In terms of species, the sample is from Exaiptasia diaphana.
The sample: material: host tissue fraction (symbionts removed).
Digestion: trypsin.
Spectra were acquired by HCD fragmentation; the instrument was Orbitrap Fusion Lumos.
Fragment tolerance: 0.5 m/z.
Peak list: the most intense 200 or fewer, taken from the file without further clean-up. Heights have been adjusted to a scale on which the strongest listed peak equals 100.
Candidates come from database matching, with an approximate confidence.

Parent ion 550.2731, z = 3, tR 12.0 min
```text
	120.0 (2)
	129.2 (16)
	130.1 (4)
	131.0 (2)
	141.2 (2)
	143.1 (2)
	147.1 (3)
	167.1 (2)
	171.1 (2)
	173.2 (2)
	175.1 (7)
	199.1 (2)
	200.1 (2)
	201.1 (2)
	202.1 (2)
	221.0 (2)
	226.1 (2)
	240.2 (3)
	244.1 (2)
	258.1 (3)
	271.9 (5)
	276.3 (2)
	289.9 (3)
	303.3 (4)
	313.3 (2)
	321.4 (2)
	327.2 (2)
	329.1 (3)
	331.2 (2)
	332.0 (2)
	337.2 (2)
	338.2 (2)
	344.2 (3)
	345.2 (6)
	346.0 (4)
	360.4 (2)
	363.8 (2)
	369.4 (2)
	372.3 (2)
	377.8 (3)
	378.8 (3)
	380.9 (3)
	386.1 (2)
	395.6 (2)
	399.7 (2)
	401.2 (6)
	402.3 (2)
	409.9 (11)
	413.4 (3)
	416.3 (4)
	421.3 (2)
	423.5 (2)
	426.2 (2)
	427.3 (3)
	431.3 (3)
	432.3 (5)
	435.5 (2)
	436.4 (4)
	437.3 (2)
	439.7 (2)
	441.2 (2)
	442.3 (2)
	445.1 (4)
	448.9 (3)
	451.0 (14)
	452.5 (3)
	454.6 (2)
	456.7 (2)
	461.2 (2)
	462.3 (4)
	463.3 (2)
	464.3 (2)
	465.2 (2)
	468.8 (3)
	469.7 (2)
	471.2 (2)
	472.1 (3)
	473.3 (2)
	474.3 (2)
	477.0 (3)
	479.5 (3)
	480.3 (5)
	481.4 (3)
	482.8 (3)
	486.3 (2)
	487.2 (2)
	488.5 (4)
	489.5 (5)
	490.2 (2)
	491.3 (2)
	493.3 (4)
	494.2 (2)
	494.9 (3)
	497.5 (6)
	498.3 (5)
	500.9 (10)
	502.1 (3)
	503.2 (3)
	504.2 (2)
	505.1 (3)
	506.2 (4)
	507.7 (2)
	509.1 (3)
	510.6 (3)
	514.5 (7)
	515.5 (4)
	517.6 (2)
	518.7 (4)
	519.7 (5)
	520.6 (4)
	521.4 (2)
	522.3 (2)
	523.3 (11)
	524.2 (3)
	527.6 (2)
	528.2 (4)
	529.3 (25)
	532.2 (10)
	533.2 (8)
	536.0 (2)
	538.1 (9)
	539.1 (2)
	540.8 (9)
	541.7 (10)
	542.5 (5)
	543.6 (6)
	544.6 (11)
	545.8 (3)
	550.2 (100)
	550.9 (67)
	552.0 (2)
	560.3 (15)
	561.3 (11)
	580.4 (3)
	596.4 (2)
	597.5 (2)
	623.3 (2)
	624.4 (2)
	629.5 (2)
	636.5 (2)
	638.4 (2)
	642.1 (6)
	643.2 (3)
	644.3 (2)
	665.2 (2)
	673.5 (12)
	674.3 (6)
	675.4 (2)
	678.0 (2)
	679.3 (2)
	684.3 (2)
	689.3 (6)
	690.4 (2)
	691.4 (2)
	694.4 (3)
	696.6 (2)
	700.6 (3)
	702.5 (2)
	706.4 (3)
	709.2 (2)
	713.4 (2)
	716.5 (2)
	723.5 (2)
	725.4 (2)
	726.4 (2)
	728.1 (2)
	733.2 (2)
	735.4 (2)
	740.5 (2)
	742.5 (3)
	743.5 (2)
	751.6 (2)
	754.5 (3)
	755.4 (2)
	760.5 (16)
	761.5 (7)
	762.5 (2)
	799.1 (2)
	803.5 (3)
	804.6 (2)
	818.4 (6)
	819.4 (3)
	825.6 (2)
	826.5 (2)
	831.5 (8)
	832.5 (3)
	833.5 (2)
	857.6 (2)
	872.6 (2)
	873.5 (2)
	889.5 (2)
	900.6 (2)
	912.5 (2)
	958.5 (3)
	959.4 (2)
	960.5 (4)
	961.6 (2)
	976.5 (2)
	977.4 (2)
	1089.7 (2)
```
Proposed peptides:
1. [Carbamidomethyl]-M[Oxidation]REAQEASLQEKR: 70%
2. other: 30%
Measured neutral mass: 1647.797 Da
Peak assignments: 175.1: y1; 303.3: y2; 344.2: b2-NH3; 380.9: y6^2; 409.9: b6^2; 416.3: y7^2; 432.3: y3; 490.2: b3; 560.3: y4; 580.4: y10^2; 673.5: y5; 689.3: b5; 690.4: b5+i; 760.5: y6; 761.5: y6+i; 818.4: b6; 819.4: b6+i; 831.5: y7; 832.5: y7+i; 889.5: b7; 960.5: y8; 961.6: y8+i; 976.5: b8; 977.4: b8+i